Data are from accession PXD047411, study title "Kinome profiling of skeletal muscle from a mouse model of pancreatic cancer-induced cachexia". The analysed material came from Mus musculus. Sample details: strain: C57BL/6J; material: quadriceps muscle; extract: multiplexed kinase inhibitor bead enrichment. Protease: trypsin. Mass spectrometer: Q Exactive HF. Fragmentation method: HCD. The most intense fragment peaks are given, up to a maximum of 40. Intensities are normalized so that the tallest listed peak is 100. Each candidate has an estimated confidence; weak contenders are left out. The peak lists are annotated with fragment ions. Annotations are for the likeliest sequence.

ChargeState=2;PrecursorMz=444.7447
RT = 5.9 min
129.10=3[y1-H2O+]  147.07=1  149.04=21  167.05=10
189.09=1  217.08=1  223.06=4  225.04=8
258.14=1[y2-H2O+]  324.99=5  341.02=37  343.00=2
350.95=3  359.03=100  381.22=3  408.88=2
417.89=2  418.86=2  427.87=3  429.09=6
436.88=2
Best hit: KQQLDEK, 25%; anything else, 75%
Measured neutral mass: 887.475 Da